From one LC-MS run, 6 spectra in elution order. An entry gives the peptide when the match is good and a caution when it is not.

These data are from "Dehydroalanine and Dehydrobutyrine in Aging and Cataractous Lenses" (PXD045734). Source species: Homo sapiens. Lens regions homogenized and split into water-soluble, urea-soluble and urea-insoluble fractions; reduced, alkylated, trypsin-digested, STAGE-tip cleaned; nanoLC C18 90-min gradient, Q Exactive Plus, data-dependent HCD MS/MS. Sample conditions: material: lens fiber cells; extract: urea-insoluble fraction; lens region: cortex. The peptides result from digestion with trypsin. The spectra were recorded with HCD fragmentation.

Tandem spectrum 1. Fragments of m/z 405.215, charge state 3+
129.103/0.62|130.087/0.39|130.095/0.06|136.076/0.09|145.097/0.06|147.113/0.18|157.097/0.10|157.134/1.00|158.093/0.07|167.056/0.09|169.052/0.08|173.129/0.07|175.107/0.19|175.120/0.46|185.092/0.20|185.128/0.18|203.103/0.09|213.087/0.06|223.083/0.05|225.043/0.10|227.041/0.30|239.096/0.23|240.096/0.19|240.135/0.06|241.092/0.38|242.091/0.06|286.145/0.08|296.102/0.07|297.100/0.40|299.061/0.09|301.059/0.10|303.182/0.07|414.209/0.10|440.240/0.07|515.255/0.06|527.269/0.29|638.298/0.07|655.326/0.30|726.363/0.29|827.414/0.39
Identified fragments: 175.120 = y1, 303.182 = y2, 440.240 = y3, 527.269 = y4, 655.326 = y5, 726.363 = y6, 827.414 = y7, 414.209 = y7++, 515.255 = y9++, 185.128 = b2, 158.093 = y1-NH3, 638.298 = y5-NH3, 157.134 = a2, 175.107 = int. TT-CO, 185.092 = int. TT-H2O, 203.103 = int. TT
Assignment: AITTTAQSHQR 99%
Modified residues: none | Molecular formula: C49H84N18O18 | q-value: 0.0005 | Termini: one end was not made by the enzyme | Order taken from the database: A1-I2

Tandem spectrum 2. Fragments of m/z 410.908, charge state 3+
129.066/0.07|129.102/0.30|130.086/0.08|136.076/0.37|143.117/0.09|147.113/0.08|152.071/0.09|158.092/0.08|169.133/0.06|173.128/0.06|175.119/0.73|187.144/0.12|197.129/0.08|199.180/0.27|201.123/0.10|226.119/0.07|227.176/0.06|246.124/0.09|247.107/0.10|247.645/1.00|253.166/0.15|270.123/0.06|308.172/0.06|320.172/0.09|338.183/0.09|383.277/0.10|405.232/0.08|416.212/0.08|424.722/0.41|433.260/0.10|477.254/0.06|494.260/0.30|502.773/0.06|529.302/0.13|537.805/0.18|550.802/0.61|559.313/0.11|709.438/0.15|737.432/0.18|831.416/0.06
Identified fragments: 175.119 = y1, 247.645 = y3++, 424.722 = y6++, 502.773 = y7++, 559.313 = y8++, 227.176 = b2, 383.277 = b3, 737.432 = b6, 158.092 = y1-NH3, 477.254 = y3-NH3, 831.416 = y6-NH3, 416.212 = y6-NH3++, 494.260 = y7-NH3++, 550.802 = y8-NH3++, 199.180 = a2, 709.438 = a6, 405.232 = parent-NH3+++, 226.119 = int. PQ, 320.172 = int. YR, 136.076 = imm(Y)
Assignment: LLRPQEYRR 99%
Modified residues: none | Molecular formula: C54H91N19O14 | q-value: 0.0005 | Termini: one end was not made by the enzyme | Order taken from the database: P4-E6, Y7-R8

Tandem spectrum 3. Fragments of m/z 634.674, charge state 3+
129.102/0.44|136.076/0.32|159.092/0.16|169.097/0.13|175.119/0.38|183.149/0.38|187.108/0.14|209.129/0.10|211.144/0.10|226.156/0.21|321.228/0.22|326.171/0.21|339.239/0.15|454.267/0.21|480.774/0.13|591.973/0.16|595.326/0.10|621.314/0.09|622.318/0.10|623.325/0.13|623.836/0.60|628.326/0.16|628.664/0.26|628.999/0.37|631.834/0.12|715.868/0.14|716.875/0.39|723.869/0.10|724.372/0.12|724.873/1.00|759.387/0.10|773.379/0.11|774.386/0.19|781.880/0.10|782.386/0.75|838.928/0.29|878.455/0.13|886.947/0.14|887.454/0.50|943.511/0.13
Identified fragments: 175.119 = y1, 480.774 = y8++, 595.326 = y11++, 623.836 = y12++, 724.873 = y13++, 782.386 = y14++, 838.928 = y15++, 887.454 = y16++, 591.973 = y16+++, 226.156 = b2, 339.239 = b3, 454.267 = b4, 943.511 = y8-NH3, 715.868 = y13-H2O++, 773.379 = y14-H2O++, 878.455 = y16-H2O++, 209.129 = b2-NH3, 321.228 = b3-H2O, 628.664 = parent-H2O+++, 628.999 = parent-NH3+++, 169.097 = int. PA, 183.149 = int. PI-CO, 211.144 = int. PI, 326.171 = int. PID, 159.092 = imm(W)
Assignment: KPIDW(ox)GAASPAVQSFRR 75%

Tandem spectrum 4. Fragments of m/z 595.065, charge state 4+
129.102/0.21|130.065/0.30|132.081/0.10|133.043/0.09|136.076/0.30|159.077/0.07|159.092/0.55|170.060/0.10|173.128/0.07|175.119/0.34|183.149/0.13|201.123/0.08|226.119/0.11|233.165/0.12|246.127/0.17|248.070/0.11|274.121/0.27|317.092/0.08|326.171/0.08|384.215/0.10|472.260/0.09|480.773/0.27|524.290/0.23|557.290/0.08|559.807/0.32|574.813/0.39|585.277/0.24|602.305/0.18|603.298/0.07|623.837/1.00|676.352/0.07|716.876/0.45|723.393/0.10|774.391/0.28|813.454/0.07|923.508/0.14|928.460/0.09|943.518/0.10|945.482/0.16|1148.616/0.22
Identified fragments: 175.119 = y1, 480.773 = y8++, 524.290 = y9++, 559.807 = y10++, 623.837 = y12++, 716.876 = y13++, 774.391 = y14++, 945.482 = b7, 676.352 = y5-NH3, 943.518 = y8-NH3, 472.260 = y8-NH3++, 602.305 = b4-H2O, 928.460 = b7-NH3, 159.077 = int. AS, 326.171 = int. PID, 136.076 = imm(Y), 159.092 = imm(W)
Assignment: EYRK(carb)PIDWGAASPAVQSFRR 35%

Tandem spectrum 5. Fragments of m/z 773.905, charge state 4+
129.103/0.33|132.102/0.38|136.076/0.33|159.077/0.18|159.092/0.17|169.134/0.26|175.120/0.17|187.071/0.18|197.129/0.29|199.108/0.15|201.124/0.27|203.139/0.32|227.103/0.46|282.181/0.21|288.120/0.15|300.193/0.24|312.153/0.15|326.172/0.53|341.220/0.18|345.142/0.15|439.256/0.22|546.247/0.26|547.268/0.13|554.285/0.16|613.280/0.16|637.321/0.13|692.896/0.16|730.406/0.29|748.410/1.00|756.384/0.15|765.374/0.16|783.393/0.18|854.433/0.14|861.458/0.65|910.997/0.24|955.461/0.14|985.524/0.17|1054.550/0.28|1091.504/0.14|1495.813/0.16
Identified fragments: 132.102 = y1, 203.139 = y2, 547.268 = y5, 985.524 = y9, 201.124 = b2, 300.193 = b3, 1495.813 = b15, 748.410 = b15++, 861.458 = b17++, 910.997 = b18++, 1054.550 = b21++, 282.181 = b3-H2O, 159.077 = int. TG, 169.134 = int. PV-CO, 187.071 = int. GE, 197.129 = int. PV, 199.108 = int. PE-CO, 227.103 = int. PE, 288.120 = int. TGE, 312.153 = int. PDV, 326.172 = int. PEV, 345.142 = int. NTQ(deam), 439.256 = int. PVEL, 613.280 = int. PEVTGE
Assignment: LSVLKGAKPDVSN(deam)GQPEVTGEPVELNTQ(deam)AL 40%; LSVLKGAKPDVSN(deam)GQPEVTGEPVELN(deam)TQAL 35%; LSVLKGAKPDVSNGQ(deam)PEVTGEPVELNTQ(deam)AL 5%; LSVLKGAKPDVSNGQ(deam)PEVTGEPVELN(deam)TQAL 5%
Too few site-determining ions to place the modification firmly.

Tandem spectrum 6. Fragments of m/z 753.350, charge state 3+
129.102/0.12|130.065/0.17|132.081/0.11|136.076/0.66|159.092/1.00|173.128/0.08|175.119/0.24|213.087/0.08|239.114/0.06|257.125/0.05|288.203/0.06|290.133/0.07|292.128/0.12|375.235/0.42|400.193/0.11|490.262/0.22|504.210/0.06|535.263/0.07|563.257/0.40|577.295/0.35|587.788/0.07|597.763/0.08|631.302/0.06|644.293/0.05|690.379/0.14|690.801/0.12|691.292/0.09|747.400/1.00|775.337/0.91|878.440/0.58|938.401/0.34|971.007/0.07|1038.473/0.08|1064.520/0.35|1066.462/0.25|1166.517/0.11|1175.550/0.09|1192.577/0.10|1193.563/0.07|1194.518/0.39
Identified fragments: 175.119 = y1, 288.203 = y2, 375.235 = y3, 490.262 = y4, 577.295 = y5, 690.379 = y6, 747.400 = y7, 878.440 = y8, 1064.520 = y9, 1192.577 = y10, 400.193 = b3, 563.257 = b4, 775.337 = b6, 938.401 = b7, 1066.462 = b8, 1194.518 = b9, 597.763 = b9++, 690.801 = b10++, 1175.550 = y10-NH3, 587.788 = y10-H2O++, 535.263 = a4, 1166.517 = a9, 213.087 = int. PD, 257.125 = int. QQ, 292.128 = int. YQ, 504.210 = int. PDYQ, 136.076 = imm(Y), 159.092 = imm(W)
Assignment: (cam)-RGEYPDYQQWMGLSDSIR 55%; RGE(cam)YPDYQQWMGLSDSIR 20%
Too few site-determining ions to place the modification firmly.